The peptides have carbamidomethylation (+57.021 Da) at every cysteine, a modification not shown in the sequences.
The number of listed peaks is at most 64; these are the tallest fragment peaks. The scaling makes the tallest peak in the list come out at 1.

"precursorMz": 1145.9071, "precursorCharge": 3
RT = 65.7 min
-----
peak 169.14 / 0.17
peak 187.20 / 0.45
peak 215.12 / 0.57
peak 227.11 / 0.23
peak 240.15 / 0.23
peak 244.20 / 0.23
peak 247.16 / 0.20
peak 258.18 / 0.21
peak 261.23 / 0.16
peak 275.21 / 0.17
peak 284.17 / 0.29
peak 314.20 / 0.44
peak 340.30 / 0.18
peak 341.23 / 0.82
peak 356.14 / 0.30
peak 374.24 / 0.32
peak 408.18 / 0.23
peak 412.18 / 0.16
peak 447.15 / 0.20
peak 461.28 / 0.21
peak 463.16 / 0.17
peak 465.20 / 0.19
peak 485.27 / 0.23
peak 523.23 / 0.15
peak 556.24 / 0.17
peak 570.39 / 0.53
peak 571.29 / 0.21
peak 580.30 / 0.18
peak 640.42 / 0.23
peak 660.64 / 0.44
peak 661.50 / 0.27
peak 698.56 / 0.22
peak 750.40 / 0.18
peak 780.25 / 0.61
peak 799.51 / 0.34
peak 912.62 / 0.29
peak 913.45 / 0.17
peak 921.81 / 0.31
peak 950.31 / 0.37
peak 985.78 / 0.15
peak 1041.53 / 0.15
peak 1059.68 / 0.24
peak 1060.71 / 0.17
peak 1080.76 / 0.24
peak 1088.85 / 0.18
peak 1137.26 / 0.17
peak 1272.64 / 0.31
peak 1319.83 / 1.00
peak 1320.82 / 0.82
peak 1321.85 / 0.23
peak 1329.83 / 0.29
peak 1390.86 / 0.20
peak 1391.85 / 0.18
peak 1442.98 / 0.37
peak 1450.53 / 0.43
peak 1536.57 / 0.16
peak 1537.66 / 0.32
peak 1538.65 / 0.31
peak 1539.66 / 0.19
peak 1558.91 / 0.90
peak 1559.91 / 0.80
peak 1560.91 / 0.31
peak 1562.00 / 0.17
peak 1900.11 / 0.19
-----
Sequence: DVVM(+15.99)TDTSLTEEQAGPGEPAAPYFITKPVVQK picked at isotope +1, 80%; else DVVM(+15.99)TDTSLTEEQ(+0.98)AGPGEPAAPYFITKPVVQK, 5%
Deamidation and a 13C precursor both add about 1 Da.
From protein: Titin (TTN, Q8WZ42)
Species: Homo sapiens
Precursor neutral mass: 3434.699 Da (M+1 peak)
Ion assignments (best match):
-----
peak 169.14 / 0.17 (?)
peak 187.20 / 0.45 (a2)
peak 215.12 / 0.57 (b2)
peak 227.11 / 0.23 (?)
peak 240.15 / 0.23 (?)
peak 244.20 / 0.23 (?)
peak 247.16 / 0.20 (?)
peak 258.18 / 0.21 (y2-NH3)
peak 261.23 / 0.16 (?)
peak 275.21 / 0.17 (y2)
peak 284.17 / 0.29 (?)
peak 314.20 / 0.44 (b3)
peak 340.30 / 0.18 (?)
peak 341.23 / 0.82 (?)
peak 356.14 / 0.30 (?)
peak 374.24 / 0.32 (y3)
peak 408.18 / 0.23 (?)
peak 412.18 / 0.16 (?)
peak 447.15 / 0.20 (?)
peak 461.28 / 0.21 (b4)
peak 463.16 / 0.17 (?)
peak 465.20 / 0.19 (?)
peak 485.27 / 0.23 (?)
peak 523.23 / 0.15 (?)
peak 556.24 / 0.17 (?)
peak 570.39 / 0.53 (y5)
peak 571.29 / 0.21 (y5 13C)
peak 580.30 / 0.18 (?)
peak 640.42 / 0.23 (?)
peak 660.64 / 0.44 (y11^2)
peak 661.50 / 0.27 (?)
peak 698.56 / 0.22 (y6)
peak 750.40 / 0.18 (a7)
peak 780.25 / 0.61 (y14^2 or y22-H2O^3)
peak 799.51 / 0.34 (y7)
peak 912.62 / 0.29 (y8)
peak 913.45 / 0.17 (y8 13C)
peak 921.81 / 0.31 (y17^2)
peak 950.31 / 0.37 (y18^2)
peak 985.78 / 0.15 (y19^2)
peak 1041.53 / 0.15 (?)
peak 1059.68 / 0.24 (y9)
peak 1060.71 / 0.17 (y9 13C)
peak 1080.76 / 0.24 (?)
peak 1088.85 / 0.18 (?)
peak 1137.26 / 0.17 (?)
peak 1272.64 / 0.31 (?)
peak 1319.83 / 1.00 (y11)
peak 1320.82 / 0.82 (y11 13C)
peak 1321.85 / 0.23 (?)
peak 1329.83 / 0.29 (?)
peak 1390.86 / 0.20 (y12)
peak 1391.85 / 0.18 (y12 13C)
peak 1442.98 / 0.37 (?)
peak 1450.53 / 0.43 (?)
peak 1536.57 / 0.16 (b14)
peak 1537.66 / 0.32 (?)
peak 1538.65 / 0.31 (?)
peak 1539.66 / 0.19 (?)
peak 1558.91 / 0.90 (y14)
peak 1559.91 / 0.80 (y14 13C)
peak 1560.91 / 0.31 (?)
peak 1562.00 / 0.17 (?)
peak 1900.11 / 0.19 (?)
-----

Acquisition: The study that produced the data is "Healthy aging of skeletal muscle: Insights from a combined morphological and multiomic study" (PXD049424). The sample under study is from Homo sapiens. Recorded for this sample: material: skeletal muscle biopsy; clinical group: healthy (no neuromuscular disorder); extract: whole tissue protein lysate, tryptic digest. Digested with trypsin. Instrument: Orbitrap Fusion Lumos, HCD. The fragment scans are low resolution (about ±0.5 m/z).